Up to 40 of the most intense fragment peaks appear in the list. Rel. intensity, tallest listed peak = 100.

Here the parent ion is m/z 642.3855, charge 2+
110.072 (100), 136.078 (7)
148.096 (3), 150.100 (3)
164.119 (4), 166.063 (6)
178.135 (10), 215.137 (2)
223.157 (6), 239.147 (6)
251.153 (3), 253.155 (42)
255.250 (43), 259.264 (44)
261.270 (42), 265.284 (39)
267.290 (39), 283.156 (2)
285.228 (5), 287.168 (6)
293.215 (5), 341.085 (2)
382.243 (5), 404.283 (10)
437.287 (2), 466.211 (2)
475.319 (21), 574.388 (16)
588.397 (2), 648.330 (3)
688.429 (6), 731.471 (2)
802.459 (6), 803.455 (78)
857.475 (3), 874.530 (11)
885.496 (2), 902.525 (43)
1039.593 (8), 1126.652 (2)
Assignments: 110.072 is immonium H | 803.455 is b5 | 902.525 is b6 | 475.319 is b2 | 574.388 is b3 | 874.530 is a6 | 404.283 is b1 | 1039.593 is b7 | 688.429 is b4 | 382.243 is y3 | 885.496 is b6-17
Proposed sequence: (+304.21)-VAVNDVHLL 0.99
Mods: a TMTpro tag on the N-terminus
Matched intensity: 47%
Cleavages seen: 7 of 8
Neutral mass: 1282.756 Da
Peptide ends: one end was not made by the enzyme
Residues whose order the peaks leave open: none

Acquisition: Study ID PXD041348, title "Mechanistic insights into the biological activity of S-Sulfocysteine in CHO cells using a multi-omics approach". The sample under study is from Cricetulus griseus. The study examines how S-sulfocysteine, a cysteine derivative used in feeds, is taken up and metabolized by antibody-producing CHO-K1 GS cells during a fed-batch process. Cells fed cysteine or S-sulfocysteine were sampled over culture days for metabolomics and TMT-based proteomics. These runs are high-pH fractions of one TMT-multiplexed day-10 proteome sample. Sample conditions: run type: fraction series; strain: CHO-K1 GS; material: cells; extract: tryptic peptides, high pH reversed-phase fraction; fraction: fraction 2. Protein cleavage by trypsin. Acquisition instrument: timsTOF Pro.